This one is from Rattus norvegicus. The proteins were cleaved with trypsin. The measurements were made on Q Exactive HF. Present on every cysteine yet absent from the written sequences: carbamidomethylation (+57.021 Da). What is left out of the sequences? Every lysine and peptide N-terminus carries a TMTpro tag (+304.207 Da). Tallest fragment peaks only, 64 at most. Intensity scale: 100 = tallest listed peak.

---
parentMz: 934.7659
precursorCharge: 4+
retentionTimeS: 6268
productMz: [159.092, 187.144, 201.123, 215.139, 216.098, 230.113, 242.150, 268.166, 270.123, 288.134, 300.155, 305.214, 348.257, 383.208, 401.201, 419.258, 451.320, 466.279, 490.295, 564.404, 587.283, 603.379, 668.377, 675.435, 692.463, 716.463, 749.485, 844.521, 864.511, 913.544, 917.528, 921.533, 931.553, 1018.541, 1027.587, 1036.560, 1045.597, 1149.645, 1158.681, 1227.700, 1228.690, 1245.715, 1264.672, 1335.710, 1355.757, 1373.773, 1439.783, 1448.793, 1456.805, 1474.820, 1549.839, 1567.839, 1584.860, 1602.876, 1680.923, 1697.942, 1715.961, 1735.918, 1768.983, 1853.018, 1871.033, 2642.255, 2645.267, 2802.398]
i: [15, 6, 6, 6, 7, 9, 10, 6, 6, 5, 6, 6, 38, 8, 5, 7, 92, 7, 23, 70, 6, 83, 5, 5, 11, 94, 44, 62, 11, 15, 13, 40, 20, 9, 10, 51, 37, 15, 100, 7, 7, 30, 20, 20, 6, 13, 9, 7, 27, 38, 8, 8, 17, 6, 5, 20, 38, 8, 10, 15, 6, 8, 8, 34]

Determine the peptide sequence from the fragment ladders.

For the precursor at m/z 934.7659 in charge state 4+, the neutral mass is 3735.034 Da.

In the y series, reading runs from the C-terminus and begins at water plus a proton (19.018):
y1 451.320: +432.302 = K(+304.21)
y2 564.404: +113.084 = L/I
y3 692.463: +128.059 = Q
y4 749.485: +57.022 = G
y5 864.511: +115.026 = D
y6 921.533: +57.022 = G
y7 1036.560: +115.027 = D
y8 1149.645: +113.085 = L/I
y9 1264.672: +115.027 = D
y10 1335.710: +71.038 = A
y11 1448.793: +113.083 = L/I
y12 1549.839: +101.046 = T
y13 1735.918: +186.079 = W
Last y ion to whole peptide (MH+): 2000.12 = a gap (residues unknown)

The b series goes from the N-terminus, and its starting value is a proton (1.007):
b1 419.258: +418.251 = N with the terminal +304.21
b2 490.295: +71.037 = A
b3 603.379: +113.084 = L/I
b4 716.463: +113.084 = L/I
b5 844.521: +128.058 = Q
b6 931.553: +87.032 = S
b7 1045.597: +114.044 = N
b8 1158.681: +113.084 = L/I
b9 1245.715: +87.034 = S
b10 1373.773: +128.058 = Q
b11 1474.820: +101.047 = T
b12 1602.876: +128.056 = Q
b13 1715.961: +113.085 = L/I

Across the two ladders, b 1715.961 to the complement of y 1735.918: 285.17 = a gap (residues unknown)

These singly charged ions give only part of the sequence: NALLQSNLSQTQL[gap 285.17]WTLADLDGDGQLK. L is written for L/I.

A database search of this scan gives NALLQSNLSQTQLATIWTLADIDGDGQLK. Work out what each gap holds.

- ATI: calculated 285.169, observed 285.17
The peptide's calculated mass is 3735.034 Da.

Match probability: 0.99
Interpreted peaks:
* 451.320 = y(1)
* 564.404 = y(2)
* 692.463 = y(3)
* 749.485 = y(4)
* 864.511 = y(5)
* 921.533 = y(6)
* 1036.560 = y(7)
* 1149.645 = y(8)
* 1264.672 = y(9)
* 1335.710 = y(10)
* 1448.793 = y(11)
* 1549.839 = y(12)
* 1735.918 = y(13)
* 419.258 = b(1)
* 490.295 = b(2)
* 603.379 = b(3)
* 716.463 = b(4)
* 844.521 = b(5)
* 931.553 = b(6)
* 1045.597 = b(7)
* 1158.681 = b(8)
* 1245.715 = b(9)
* 1373.773 = b(10)
* 1474.820 = b(11)
* 1602.876 = b(12)
* 1715.961 = b(13)
* 675.435 = y(3)-17
* 1018.541 = y(7)-18
* 913.544 = b(6)-18
* 1027.587 = b(7)-18
* 1227.700 = b(9)-18
* 1228.690 = b(9)-17
* 1355.757 = b(10)-18
* 1456.805 = b(11)-18
* 1584.860 = b(12)-18
* 1697.942 = b(13)-18
* 1768.983 = b(14)-18
* 1871.033 = b(15)-17
* 187.144 = internal-TI-28
* 201.123 = internal-LS
* 215.139 = internal-TI
* 216.098 = internal-QS
* 230.113 = internal-QT
* 242.150 = internal-LQ
* 270.123 = internal-WT-18
* 288.134 = internal-WT
* 300.155 = internal-LAD
* 401.201 = internal-TLAD
* 159.092 = imm. W
* 305.214 = intact tag